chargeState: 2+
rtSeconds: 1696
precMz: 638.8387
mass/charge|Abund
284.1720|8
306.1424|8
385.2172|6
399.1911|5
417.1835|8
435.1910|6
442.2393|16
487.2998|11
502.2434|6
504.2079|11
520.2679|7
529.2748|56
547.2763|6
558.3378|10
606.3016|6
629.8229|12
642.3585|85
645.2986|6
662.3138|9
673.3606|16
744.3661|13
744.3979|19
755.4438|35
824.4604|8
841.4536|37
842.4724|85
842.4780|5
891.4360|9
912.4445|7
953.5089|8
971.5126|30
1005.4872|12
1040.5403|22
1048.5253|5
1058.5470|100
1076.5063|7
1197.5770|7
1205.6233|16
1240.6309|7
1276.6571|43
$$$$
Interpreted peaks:
| m/z | ion |
|---|---|
| 284.17 | y2 |
| 306.14 | b3 |
| 385.22 | y3 |
| 417.18 | b4-18 |
| 435.19 | b4 |
| 442.24 | y4 |
| 504.21 | b5-18 |
| 529.27 | y5 |
| 629.82 | precursor-18^2 |
| 642.36 | y6 |
| 755.44 | y7 |
| 824.46 | y8-18 |
| 842.47 | y8 |
| 953.51 | y9-18 |
| 971.51 | y9 |
| 1040.54 | y10-18 |
| 1058.55 | y10 |
| 1205.62 | y11 |
| 1276.66 | precursor |
Peptide candidates: {"AFSESIISGTHK": 0.90}
Theoretical neutral mass: 1275.6459 Da; Error: +13.3 ppm; Bond coverage: 10 of 11; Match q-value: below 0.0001; Source protein: Glucose-6-phosphate isomerase (pgi, A0A3M7LCY7); Residues: 128-139; Measured neutral mass: 1275.663 Da

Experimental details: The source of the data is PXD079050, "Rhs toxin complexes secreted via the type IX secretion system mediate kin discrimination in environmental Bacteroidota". The origin of the sample is Chryseobacterium nematophagum. Sample conditions: material: culture supernatant (secreted proteins); genotype: wild type; time: overnight culture; extract: TCA precipitation. The digesting enzyme was trypsin. The experiment used timsTOF HT as its mass spectrometer.